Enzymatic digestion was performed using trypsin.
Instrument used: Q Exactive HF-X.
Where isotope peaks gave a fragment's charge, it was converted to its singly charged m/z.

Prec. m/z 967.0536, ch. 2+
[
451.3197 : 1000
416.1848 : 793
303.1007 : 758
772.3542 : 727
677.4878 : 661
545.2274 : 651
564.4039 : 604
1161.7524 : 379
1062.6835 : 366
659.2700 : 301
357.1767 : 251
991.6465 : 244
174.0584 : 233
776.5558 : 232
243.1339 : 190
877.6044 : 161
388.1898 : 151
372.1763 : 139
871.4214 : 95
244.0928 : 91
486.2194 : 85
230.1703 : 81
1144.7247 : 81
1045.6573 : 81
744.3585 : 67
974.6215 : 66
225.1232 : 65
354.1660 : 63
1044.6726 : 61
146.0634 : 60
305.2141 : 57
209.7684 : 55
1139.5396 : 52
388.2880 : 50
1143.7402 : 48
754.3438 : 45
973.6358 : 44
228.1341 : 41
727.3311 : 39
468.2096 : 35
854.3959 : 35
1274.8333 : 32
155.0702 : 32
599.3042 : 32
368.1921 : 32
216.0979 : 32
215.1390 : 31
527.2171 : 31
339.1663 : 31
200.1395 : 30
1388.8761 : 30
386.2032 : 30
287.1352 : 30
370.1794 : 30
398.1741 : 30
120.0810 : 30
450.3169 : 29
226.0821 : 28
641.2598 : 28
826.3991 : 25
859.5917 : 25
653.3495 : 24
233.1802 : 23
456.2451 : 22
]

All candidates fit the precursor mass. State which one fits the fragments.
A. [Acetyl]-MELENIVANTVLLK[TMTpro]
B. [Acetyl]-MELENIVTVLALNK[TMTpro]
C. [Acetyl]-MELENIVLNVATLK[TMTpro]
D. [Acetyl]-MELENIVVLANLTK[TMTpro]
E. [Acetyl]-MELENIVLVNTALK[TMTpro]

A: [Acetyl]-MELENIVANTVLLK[TMTpro].

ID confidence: 99%
Peak identities:
y1 451.3197
y2 564.4039
y3 677.4878
y4 776.5558
y5 877.6044
y6 991.6465
y7 1062.6835
y8 1161.7524
y9 1274.8333
y10 1388.8761
b1 174.0584
b2 303.1007
b3 416.1848
b4 545.2274
b5 659.2700
b6 772.3542
b7 871.4214
y5-H2O 859.5917
y6-H2O 973.6358
y6-NH3 974.6215
y7-H2O 1044.6726
y7-NH3 1045.6573
y8-H2O 1143.7402
y8-NH3 1144.7247
b3-H2O 398.1741
b4-H2O 527.2171
b5-H2O 641.2598
b6-H2O 754.3438
b7-NH3 854.3959
b10-H2O 1139.5396
a1 146.0634
a3 388.1898
a6 744.3585
internal NI-CO 200.1395
internal EL-CO 215.1390
internal NT 216.0979
internal EL-H2O 225.1232
internal EN-H2O 226.0821
internal NI 228.1341
internal EL 243.1339
internal EN 244.0928
internal ANT 287.1352
internal LEN-H2O 339.1663
internal ELE-H2O 354.1660
internal LEN 357.1767
internal ELE 372.1763
internal VANT 386.2032
internal ENIV 456.2451
internal ELEN 486.2194
cleaved tag 305.2141